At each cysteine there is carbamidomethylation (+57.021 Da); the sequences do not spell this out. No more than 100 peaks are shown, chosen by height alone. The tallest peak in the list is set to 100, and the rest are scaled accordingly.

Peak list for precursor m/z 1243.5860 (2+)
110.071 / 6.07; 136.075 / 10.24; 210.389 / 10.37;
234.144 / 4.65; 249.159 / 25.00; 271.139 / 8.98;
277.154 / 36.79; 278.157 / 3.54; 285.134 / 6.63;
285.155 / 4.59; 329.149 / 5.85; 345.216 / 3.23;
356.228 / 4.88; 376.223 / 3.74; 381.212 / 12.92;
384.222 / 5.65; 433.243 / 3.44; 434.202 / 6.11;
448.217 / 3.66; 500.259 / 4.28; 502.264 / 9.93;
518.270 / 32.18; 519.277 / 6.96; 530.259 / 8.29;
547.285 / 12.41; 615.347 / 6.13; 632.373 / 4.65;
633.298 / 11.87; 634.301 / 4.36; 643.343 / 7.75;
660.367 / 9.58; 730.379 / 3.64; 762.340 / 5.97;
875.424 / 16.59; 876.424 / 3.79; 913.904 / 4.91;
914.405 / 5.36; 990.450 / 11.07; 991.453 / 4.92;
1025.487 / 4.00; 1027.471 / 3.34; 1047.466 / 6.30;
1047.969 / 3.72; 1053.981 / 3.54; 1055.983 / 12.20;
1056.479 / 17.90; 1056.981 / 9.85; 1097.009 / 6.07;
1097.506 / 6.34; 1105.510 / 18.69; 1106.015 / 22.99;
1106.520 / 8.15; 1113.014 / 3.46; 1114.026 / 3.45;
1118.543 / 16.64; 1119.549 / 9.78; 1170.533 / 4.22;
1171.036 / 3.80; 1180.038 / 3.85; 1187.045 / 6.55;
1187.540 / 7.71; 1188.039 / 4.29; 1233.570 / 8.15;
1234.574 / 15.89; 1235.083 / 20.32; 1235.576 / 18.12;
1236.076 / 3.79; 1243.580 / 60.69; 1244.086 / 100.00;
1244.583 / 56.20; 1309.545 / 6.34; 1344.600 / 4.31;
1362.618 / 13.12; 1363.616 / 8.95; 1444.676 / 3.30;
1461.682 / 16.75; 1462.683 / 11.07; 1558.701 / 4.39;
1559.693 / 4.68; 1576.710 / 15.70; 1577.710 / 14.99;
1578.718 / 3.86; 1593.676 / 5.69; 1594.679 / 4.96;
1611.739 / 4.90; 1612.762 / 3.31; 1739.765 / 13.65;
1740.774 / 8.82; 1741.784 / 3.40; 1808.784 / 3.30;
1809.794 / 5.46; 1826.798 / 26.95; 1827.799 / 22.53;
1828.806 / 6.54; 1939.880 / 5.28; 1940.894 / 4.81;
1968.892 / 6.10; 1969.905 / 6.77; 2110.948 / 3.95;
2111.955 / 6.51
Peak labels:
y2+ 234.144
y3+ 381.212
y4+ 518.270
y5+ 633.298
y6+ 762.340
y7+ 875.424
y8+ 990.450
y9+ 1118.543
y10+ 1233.570
y11+ 1362.618
y12+ 1461.682
y13+ 1576.710
y14+ 1739.765
y15+ 1826.798
y15++ 913.904
y16+ 1939.880
y17++ 1027.471
y18+ 2110.948
y18++ 1055.983
y19++ 1105.510
y20++ 1187.045
b2+ 277.154
b3+ 376.223
b4+ 433.243
b5+ 547.285
b6+ 660.367
b9+ 1025.487
b14+ 1611.739
b17+ 1968.892
b20++ 1170.533
y4-H2O+ 500.259
y11-H2O+ 1344.600
y13-H2O+ 1558.701
y13-NH3+ 1559.693
y15-H2O+ 1808.784
y15-NH3+ 1809.794
y18-NH3++ 1047.466
y19-NH3++ 1097.009
b5-NH3+ 530.259
b6-NH3+ 643.343
b7-NH3+ 730.379
a2+ 249.159
a6+ 632.373
a17+ 1940.894
p-H2O++ 1234.574
p++ 1243.580
internal-VGN 271.139
internal-HF 285.134
internal-GNL 285.155
internal-VGNL 384.222
internal-YVGN 434.202
imm. H 110.071
imm. Y 136.075
b2+ 13C 278.157
y4+ 13C 519.277
y5+ 13C 634.301
y7+ 13C 876.424
y15++ 13C 914.405
y8+ 13C 991.453
y18-NH3++ 13C 1047.969
y18++ 13C 1056.479
y18++ 13C2 1056.981
y19-NH3++ 13C 1097.506
y19++ 13C 1106.015
y19++ 13C2 1106.520
y9+ 13C 1119.549
b20++ 13C 1171.036
y20++ 13C 1187.540
y20++ 13C2 1188.039
p-H2O++ 13C 1235.083
p-H2O++ 13C2 1235.576
p-H2O++ 13C3 1236.076
p++ 13C 1244.086
p++ 13C2 1244.583
y11+ 13C 1363.616
y12+ 13C 1462.683
y13+ 13C 1577.710
y13+ 13C2 1578.718
y14+ 13C 1740.774
y14+ 13C2 1741.784
y15+ 13C 1827.799
y15+ 13C2 1828.806
b17+ 13C 1969.905
y18+ 13C 2111.955
Top candidate: IYVGNLSYDVEDKDLEDHFSK
Confidence in the match: 99%
Mods: none
Molecular formula: C111H164N26O39
Calculated monoisotopic mass: 2485.1649 Da
Cleavages seen: 20 of 20
Neutral mass: 2485.157 Da
Residues whose order the peaks leave open: none

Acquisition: Sample origin: Actinia fragacea. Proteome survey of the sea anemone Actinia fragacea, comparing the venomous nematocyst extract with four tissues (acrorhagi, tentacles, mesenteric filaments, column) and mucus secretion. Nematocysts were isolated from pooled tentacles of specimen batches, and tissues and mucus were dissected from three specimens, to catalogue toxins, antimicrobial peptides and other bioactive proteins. Conditions of this sample: material: nematocysts; extract: SDT buffer protein extract, trypsin digest. Enzyme: trypsin. MS instrument: Q Exactive HF.